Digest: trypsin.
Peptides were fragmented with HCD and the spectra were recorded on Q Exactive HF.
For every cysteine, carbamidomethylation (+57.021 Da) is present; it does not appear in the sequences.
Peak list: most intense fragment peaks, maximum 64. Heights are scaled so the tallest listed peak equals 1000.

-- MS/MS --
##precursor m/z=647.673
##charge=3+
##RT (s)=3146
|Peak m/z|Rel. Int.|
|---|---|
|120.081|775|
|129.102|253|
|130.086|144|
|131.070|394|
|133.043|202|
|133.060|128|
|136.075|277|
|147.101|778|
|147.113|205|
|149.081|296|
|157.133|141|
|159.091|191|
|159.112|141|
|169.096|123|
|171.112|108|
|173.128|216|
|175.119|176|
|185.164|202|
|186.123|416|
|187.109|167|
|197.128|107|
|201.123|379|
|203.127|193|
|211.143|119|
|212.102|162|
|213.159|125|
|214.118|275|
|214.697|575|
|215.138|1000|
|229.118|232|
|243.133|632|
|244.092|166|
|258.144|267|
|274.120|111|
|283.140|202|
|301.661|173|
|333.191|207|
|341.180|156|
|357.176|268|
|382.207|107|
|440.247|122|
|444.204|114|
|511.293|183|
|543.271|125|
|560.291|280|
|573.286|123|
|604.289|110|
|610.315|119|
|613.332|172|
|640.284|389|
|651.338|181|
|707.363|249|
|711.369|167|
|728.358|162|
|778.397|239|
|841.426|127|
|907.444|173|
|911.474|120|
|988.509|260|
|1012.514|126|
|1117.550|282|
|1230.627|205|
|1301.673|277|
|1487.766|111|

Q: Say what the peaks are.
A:
imm(F)	120.081
a2	201.123
b11	1117.550
a3	258.144
y1-H2O	129.102
b2	229.118
y1	147.113
b12	1230.627
imm(C(cam))	133.043
y6	711.369
y1-NH3	130.086
y9	1012.514
b6	543.271
y8	911.474
y5	610.315
b5	444.204

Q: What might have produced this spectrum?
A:
* VEGSAVICLTSLTFTTNK - 99%

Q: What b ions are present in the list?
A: b2, b5, b6, b11 and b12.

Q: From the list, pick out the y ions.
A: y1, y5, y6, y8 and y9.